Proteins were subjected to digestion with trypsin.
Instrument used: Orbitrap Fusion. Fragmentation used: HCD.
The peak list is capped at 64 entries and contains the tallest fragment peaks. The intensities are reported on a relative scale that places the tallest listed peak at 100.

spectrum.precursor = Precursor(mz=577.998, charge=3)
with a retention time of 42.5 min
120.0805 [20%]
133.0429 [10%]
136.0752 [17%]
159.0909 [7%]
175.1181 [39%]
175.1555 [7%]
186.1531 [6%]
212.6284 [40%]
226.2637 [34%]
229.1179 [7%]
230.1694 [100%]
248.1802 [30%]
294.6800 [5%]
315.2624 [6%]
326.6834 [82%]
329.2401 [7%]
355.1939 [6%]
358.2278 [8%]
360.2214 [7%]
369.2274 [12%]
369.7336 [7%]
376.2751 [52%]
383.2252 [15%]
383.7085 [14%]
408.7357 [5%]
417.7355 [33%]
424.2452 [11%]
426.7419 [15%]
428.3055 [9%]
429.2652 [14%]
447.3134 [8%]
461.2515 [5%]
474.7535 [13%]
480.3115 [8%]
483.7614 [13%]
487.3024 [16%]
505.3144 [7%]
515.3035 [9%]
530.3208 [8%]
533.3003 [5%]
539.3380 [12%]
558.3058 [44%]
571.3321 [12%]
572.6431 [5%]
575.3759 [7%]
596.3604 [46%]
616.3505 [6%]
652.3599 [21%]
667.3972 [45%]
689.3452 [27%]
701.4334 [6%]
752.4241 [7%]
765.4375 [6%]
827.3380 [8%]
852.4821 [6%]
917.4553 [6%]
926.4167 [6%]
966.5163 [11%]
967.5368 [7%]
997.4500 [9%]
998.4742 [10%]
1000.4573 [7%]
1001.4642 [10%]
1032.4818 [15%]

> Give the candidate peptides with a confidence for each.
{"[TMT6plex]-H[Carbamidomethyl]LDLSNVAGYK[TMT6plex]": 0.90}

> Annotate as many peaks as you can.
Imm-Y 136.0752
b1 2+ 212.6284
internal-LD 229.1179
tag ion 230.1694
b3 2+ 326.6834
y1 376.2751
b4 2+ 383.2252
b5-H2O 2+ 417.7355
b1 424.2452
b5 2+ 426.7419
b6-H2O 2+ 474.7535
b6 2+ 483.7614
b7 2+ 533.3003
y2 539.3380
y3 596.3604
b3 652.3599
y4 667.3972
b4 765.4375
b5 852.4821
b6 966.5163
y7 967.5368

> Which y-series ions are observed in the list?
y1, y2, y3, y4 and y7.

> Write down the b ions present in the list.
b1, b3, b4, b5, b6 and b7.

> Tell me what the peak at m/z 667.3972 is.
The peak at m/z 667.3972 comes from y4, that is, the last 4 residues (AGYK), charge 1+.